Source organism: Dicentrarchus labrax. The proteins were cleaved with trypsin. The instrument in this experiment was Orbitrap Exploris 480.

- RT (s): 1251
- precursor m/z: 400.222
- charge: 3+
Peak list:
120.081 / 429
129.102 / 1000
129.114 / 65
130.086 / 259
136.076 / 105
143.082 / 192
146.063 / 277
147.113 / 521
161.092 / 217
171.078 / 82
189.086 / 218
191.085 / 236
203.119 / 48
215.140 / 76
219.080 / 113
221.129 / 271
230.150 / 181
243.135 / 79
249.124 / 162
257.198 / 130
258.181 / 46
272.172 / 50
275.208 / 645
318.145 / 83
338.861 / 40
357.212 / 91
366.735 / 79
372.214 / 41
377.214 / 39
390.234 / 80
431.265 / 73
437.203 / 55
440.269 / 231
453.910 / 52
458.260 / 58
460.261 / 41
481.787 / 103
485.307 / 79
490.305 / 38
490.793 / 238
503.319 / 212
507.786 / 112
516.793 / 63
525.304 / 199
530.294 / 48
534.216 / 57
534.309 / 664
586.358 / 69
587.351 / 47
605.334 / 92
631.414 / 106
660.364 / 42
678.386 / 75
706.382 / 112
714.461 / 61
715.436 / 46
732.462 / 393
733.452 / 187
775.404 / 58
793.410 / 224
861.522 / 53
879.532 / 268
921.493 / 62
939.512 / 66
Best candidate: MSTFTKLDKK - 0.99
Theoretical neutral mass: 1197.6427 Da
Bond coverage: 9 of 9
Explained peaks:
immonium F	120.081
y1-18	129.102
y1-17	130.086
y1	147.113
ST-28 internal	161.092
ST-18 internal	171.078
ST internal	189.086
a2	191.085
b2	219.080
TF-28 internal	221.129
TK internal	230.150
TF internal	249.124
y2-18	257.198
y2-17	258.181
y2	275.208
KLD internal	357.212
y6^2+	366.735
y3	390.234
y7-18^2+	431.265
STFT internal	437.203
y7^2+	440.269
TKLD internal	458.260
y8-18^2+	481.787
y4-18	485.307
FTKL internal	490.305
y8^2+	490.793
y4	503.319
y9-18^2+	525.304
y9^2+	534.309
y5	631.414
y6-17	715.436
y6	732.462
y7-18	861.522
y7	879.532